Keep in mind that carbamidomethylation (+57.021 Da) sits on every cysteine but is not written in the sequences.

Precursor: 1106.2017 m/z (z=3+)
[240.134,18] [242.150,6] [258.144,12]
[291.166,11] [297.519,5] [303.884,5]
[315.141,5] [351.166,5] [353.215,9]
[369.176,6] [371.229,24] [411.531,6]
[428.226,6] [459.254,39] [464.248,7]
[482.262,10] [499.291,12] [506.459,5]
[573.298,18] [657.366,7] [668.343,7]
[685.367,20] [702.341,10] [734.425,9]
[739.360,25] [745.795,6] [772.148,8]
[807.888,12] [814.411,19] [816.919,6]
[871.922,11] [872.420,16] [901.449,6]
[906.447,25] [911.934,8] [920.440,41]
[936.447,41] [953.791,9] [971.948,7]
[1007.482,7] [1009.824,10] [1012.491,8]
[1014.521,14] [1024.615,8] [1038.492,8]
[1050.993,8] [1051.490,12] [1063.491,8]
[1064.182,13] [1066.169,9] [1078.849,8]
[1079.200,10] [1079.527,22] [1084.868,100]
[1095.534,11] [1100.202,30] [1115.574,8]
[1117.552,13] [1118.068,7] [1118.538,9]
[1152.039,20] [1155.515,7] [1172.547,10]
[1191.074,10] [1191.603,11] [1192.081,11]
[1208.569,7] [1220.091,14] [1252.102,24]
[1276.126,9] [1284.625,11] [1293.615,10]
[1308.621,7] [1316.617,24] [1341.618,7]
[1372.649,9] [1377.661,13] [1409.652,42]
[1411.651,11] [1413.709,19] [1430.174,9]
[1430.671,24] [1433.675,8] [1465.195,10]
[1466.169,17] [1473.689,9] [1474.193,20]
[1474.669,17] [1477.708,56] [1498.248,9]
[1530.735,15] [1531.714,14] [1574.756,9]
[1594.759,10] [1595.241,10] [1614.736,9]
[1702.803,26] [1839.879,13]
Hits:
#1 KEIQWESLTTSAAEGAHPSPLM(+15.99)PHENPASGK (confidence 99%)
Modified residues: oxidation on M22; Molecular formula: C143H222N40O49S; Intensity explained: 71%; Neutral mass: 3315.583 Da; Stretches of unproven order: A13-E14, G15-A16, P18-S19, P20-L21, P23-H24, P27-A28, S29-K31
Labelled peaks:
291.166 → y3
459.254 → y5
573.298 → y6
702.341 → y7
936.447 → y9
1293.615 → y12
1477.708 → y14
739.360 → y14 2+
807.888 → y15 2+
871.922 → y17 2+
971.948 → y19 2+
1007.482 → y20 2+
1050.993 → y21 2+
1152.039 → y23 2+
1208.569 → y24 2+
1252.102 → y25 2+
1316.617 → y26 2+
1409.652 → y27 2+
1473.689 → y28 2+
1594.759 → y30 2+
1063.491 → y30 3+
258.144 → b2
371.229 → b3
499.291 → b4
685.367 → b5
814.411 → b6
901.449 → b7
1014.521 → b8
1115.574 → b9
1574.756 → b14
1702.803 → b16
1839.879 → b17
920.440 → b17 2+
1012.491 → b19 2+
1117.552 → b21 2+
1191.074 → b22 2+
1372.649 → b25 2+
1413.709 → y14-CH4SO
1220.091 → y25-CH4SO 2+
1284.625 → y26-CH4SO 2+
1377.661 → y27-CH4SO 2+
1465.195 → y28-NH3 2+
240.134 → b2-H2O
353.215 → b3-H2O
482.262 → b4-NH3
668.343 → b5-NH3
911.934 → b17-NH3 2+
657.366 → a5
1084.868 → precursor-CH4SO 3+
1100.202 → precursor-H2O 3+
242.150 → internal-IQ
315.141 → internal-QW
428.226 → internal-IQW
872.420 → y17 2+ M+1
1051.490 → y21 2+ M+1
1118.068 → b21 2+ M+1
1474.193 → y28 2+ M+1
1595.241 → y30 2+ M+1

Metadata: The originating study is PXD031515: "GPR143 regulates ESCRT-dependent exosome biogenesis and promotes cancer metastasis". The sample was sourced from Homo sapiens. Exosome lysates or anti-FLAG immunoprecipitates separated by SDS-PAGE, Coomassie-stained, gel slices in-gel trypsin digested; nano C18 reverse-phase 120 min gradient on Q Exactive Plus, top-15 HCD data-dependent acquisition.